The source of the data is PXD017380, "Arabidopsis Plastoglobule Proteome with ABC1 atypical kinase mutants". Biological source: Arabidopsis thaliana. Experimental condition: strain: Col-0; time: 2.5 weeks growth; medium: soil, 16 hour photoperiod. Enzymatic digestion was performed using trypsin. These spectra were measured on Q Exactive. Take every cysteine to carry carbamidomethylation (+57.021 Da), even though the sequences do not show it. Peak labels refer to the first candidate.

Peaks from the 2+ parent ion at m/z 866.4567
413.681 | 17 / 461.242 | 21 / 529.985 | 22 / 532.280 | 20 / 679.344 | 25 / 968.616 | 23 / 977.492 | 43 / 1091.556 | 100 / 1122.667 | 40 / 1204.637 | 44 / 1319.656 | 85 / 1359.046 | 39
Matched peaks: 461.242 y4; 532.280 y5 +A; 679.344 y6 +F; 977.492 y9 +GQI; 1091.556 y10 +N; 1204.637 y11 +I; 1319.656 y12 +D
Peptide matches:
* ADLLDINGQIFAEQGK (prob. 90%)
Chemical formula: C76H122N20O26; Monoisotopic mass: 1730.8839 Da; Share of listed intensity explained: 70%; Backbone bonds with an ion: 7 of 15; Observed mass: 1730.899 Da; Residues whose order the peaks leave open: A1-L4, G8-I10, E13-K16